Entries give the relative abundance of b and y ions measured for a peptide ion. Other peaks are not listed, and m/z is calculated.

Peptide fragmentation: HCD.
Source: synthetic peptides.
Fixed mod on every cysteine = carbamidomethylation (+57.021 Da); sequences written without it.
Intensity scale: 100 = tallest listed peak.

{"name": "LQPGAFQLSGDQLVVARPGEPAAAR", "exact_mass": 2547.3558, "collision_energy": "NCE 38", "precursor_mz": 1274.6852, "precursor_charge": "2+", "peak_list": {"175.119": [27, "y1"],"242.150": [21, "b2"],"246.156": [3, "y2"],"317.193": [4, "y3"],"467.261": [5, "b5"],"485.283": [62, "y5"],"614.326": [13, "y6"],"614.330": [13, "b6"],"671.347": [2, "y7"],"717.912": [100, "y14^2+"],"742.388": [4, "b7"],"768.400": [58, "y8"],"775.426": [4, "y15^2+"],"803.937": [4, "y16^2+"],"847.453": [8, "y17^2+"],"903.995": [4, "y18^2+"],"968.024": [3, "y19^2+"],"968.026": [3, "b19^2+"],"995.538": [4, "y10"],"1041.558": [6, "y20^2+"],"1077.077": [3, "y21^2+"],"1094.607": [4, "y11"],"1105.587": [3, "y22^2+"],"1114.553": [6, "b11"],"1154.114": [56, "y23^2+"],"1218.143": [4, "y24^2+"],"1434.818": [8, "y14"],"1780.970": [4, "b17"]}}

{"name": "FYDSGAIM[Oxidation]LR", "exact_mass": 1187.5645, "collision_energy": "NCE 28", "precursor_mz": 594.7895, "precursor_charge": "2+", "peak_list": {"175.119": [3, "y1"],"288.203": [3, "y2"],"310.183": [1, "y5^2+"],"311.139": [24, "b2"],"338.694": [1, "y6^2+"],"382.210": [1, "y7^2+"],"426.166": [18, "b3"],"435.238": [9, "y3"],"439.724": [1, "y8^2+"],"513.198": [3, "b4"],"521.255": [3, "y9^2+"],"548.323": [14, "y4"],"570.219": [1, "b5"],"619.360": [9, "y5"],"641.257": [2, "b6"],"676.381": [25, "y6"],"754.341": [1, "b7"],"763.413": [38, "y7"],"878.440": [100, "y8"],"901.376": [1, "b8"],"1041.503": [11, "y9"]}}

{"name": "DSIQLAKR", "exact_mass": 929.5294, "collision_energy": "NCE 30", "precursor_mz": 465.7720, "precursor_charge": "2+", "peak_list": {"175.119": [26, "y1"],"203.066": [15, "b2"],"244.171": [1, "y4^2+"],"303.214": [11, "y2"],"308.200": [11, "y5^2+"],"316.150": [8, "b3"],"364.742": [24, "y6^2+"],"374.251": [35, "y3"],"408.259": [22, "y7^2+"],"444.209": [5, "b4"],"487.335": [68, "y4"],"557.293": [2, "b5"],"615.394": [100, "y5"],"728.478": [18, "y6"]}}

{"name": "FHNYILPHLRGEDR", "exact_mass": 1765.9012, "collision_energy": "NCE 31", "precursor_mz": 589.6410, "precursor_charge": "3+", "peak_list": {"175.119": [13, "y1"],"285.135": [46, "b2"],"290.146": [9, "y2"],"373.201": [1, "y6^2+"],"399.178": [9, "b3"],"441.731": [1, "y7^2+"],"476.210": [1, "y4"],"490.257": [10, "y8^2+"],"546.799": [10, "y9^2+"],"562.241": [2, "b4"],"568.306": [1, "b9^2+"],"603.341": [15, "y10^2+"],"675.325": [2, "b5"],"684.873": [30, "y11^2+"],"739.389": [1, "b12^2+"],"741.894": [100, "y12^2+"],"788.409": [1, "b6"],"796.902": [1, "b13^2+"],"810.424": [1, "y13^2+"],"882.454": [2, "y7"],"979.507": [1, "y8"]}}